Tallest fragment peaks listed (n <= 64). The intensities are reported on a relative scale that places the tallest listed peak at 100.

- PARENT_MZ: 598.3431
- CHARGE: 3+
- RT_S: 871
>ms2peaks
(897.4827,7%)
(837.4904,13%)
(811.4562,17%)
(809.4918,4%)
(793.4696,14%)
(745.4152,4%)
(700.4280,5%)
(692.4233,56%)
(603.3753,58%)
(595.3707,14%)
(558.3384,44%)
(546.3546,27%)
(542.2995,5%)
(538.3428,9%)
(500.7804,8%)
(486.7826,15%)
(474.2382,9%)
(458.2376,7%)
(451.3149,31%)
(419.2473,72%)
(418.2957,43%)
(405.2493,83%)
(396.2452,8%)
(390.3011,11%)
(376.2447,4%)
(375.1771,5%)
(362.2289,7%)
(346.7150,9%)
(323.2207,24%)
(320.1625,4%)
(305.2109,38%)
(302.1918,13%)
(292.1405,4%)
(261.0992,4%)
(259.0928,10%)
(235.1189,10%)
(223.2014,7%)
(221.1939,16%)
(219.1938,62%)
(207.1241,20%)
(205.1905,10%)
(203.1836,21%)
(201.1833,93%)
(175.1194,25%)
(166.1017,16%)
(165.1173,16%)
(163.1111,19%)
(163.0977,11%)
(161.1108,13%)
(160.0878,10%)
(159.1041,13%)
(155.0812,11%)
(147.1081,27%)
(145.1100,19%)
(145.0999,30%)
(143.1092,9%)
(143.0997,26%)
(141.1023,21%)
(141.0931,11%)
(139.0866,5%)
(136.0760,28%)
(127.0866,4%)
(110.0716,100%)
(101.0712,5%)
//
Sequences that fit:
1) [+304.2054]-IQGPHYTPGSK[+304.2054] [very strong]
Calculated mass: 1792.0093 Da; Precursor mass error: -1.0 ppm; Bonds covered: 9 of 10; Observed mass: 1792.007 Da
What each peak is: 101.0712 (imm Q), 110.0716 (imm H), 136.0760 (imm Y), 292.1405 (GPH internal), 305.2109 (intact tag), 346.7150 (y4++), 390.3011 (a1), 418.2957 (b1), 419.2473 (b5++), 451.3149 (y1), 500.7804 (b6++), 542.2995 (b7-H2O++), 546.3546 (b2), 595.3707 (y3), 603.3753 (b3), 692.4233 (y4), 700.4280 (b4), 793.4696 (y5), 809.4918 (a5), 837.4904 (b5)

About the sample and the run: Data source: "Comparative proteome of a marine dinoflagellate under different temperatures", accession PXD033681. Origin (species): Prorocentrum donghaiense. The sample: material: cells; medium: K medium in filtered seawater (30 psu); itraq mix: 19, 22, 25 and 28 °C, two biological replicates each. Peptides were generated by digestion with trypsin. The instrument was Q Exactive, and the fragmentation method was HCD.